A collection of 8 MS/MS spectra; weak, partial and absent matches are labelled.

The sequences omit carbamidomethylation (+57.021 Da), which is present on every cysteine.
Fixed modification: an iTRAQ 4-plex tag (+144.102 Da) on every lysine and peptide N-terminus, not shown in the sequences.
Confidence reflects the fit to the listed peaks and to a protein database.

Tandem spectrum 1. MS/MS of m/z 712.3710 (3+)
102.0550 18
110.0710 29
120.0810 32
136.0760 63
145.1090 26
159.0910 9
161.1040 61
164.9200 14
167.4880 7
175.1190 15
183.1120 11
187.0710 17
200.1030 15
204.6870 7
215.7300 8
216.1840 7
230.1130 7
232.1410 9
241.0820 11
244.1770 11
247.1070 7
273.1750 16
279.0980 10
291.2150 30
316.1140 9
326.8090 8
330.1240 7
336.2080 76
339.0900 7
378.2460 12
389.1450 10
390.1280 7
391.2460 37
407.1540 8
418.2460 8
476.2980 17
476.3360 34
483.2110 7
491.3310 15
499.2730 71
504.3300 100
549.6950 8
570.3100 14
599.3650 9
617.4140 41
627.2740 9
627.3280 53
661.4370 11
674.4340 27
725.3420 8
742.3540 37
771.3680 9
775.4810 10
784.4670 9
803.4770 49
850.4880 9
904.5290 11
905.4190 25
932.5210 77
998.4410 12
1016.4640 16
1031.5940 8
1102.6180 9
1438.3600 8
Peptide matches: none found
Observed mass: 2134.091 Da

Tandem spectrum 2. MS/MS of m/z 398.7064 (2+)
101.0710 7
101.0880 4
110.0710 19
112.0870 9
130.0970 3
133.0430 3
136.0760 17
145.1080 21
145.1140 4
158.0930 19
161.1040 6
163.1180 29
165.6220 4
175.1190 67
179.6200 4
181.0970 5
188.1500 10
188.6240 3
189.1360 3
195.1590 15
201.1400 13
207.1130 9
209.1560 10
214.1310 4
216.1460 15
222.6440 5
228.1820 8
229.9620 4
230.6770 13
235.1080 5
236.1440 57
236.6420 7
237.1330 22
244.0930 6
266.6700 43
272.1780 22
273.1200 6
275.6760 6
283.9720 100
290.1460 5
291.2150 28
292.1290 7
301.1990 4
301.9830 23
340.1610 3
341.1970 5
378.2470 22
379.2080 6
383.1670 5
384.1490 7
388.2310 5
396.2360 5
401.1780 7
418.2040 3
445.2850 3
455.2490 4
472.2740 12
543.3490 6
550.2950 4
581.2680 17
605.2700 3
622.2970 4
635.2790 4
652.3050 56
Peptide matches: no confident match
Observed mass: 795.398 Da

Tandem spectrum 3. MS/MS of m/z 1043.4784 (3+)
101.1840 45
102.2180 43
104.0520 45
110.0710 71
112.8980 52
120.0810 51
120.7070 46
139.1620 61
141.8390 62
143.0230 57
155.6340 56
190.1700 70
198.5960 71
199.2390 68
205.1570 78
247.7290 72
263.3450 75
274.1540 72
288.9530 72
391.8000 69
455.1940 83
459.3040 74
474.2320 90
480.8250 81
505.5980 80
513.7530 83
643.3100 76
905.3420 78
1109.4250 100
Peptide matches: no peptide assigned
Observed mass: 3127.413 Da

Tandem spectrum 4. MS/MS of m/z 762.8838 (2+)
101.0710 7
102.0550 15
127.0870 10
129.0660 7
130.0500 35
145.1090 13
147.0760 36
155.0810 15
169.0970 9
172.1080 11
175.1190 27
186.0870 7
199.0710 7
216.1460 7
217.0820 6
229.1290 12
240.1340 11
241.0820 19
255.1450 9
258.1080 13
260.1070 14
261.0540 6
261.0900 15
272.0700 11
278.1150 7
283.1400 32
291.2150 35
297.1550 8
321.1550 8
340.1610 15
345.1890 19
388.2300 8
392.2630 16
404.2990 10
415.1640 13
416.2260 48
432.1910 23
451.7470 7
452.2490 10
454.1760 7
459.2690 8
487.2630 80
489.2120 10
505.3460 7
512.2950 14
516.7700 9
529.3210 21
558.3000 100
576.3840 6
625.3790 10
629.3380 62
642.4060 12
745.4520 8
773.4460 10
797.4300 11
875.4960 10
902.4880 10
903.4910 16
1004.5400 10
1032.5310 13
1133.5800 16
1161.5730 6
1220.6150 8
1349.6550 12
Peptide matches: no confident match
Observed mass: 1523.753 Da

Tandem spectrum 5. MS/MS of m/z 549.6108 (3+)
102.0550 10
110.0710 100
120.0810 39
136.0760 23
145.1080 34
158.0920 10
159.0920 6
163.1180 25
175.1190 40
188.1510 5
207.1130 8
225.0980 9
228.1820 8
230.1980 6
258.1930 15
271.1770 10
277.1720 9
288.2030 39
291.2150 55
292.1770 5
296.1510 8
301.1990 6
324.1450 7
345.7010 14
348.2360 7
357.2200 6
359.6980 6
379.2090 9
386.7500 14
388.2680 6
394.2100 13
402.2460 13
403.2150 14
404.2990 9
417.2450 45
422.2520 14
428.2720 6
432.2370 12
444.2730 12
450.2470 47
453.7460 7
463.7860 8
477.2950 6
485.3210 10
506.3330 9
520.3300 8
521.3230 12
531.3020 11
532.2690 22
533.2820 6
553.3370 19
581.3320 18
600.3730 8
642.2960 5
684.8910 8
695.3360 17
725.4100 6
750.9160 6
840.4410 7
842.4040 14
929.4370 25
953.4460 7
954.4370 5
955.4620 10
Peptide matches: unknown
Observed mass: 1645.811 Da

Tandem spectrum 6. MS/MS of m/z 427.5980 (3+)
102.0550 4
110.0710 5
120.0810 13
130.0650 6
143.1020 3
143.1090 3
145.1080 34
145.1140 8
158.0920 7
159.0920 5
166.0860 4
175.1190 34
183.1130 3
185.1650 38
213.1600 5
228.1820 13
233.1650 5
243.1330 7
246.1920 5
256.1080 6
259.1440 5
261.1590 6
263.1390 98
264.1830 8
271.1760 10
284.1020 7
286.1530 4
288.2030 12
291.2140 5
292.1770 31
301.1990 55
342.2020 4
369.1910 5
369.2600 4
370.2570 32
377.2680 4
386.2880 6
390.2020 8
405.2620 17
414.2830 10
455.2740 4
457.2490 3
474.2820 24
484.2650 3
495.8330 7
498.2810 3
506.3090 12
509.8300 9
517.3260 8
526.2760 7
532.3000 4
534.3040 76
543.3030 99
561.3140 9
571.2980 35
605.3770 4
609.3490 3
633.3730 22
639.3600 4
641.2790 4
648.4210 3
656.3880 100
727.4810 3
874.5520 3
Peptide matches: not identified
Observed mass: 1279.772 Da

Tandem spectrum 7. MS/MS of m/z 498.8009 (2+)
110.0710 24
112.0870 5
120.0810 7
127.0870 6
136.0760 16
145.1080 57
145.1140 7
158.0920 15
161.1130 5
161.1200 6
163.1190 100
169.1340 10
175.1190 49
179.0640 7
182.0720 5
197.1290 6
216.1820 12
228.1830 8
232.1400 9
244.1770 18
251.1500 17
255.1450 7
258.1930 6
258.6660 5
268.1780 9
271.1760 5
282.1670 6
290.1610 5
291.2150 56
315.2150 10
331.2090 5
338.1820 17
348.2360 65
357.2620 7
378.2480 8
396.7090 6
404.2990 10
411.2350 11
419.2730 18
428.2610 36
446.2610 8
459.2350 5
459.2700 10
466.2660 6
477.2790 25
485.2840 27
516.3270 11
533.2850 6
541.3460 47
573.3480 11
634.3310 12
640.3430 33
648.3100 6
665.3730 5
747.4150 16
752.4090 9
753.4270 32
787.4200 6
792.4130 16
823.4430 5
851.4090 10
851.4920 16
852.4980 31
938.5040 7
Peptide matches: none found
Observed mass: 995.587 Da

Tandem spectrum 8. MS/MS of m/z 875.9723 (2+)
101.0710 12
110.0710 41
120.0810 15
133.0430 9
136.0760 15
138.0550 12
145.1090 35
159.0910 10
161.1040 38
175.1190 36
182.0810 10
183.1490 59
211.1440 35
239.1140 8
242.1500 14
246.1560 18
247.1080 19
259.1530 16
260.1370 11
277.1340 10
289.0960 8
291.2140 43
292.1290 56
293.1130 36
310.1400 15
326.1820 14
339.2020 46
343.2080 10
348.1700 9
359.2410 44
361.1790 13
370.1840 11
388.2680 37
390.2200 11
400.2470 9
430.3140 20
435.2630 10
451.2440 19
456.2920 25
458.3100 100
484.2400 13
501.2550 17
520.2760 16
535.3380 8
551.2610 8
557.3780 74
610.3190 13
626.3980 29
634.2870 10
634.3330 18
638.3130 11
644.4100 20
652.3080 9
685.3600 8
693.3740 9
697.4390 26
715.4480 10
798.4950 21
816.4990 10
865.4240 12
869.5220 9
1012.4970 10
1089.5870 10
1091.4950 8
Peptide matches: unknown
Observed mass: 1749.930 Da

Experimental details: The sample was sourced from Mus musculus. The sample: material: sperm; itraq mix: Cmtm4 knockout and wild type. Enzyme: trypsin. MS instrument: Q Exactive.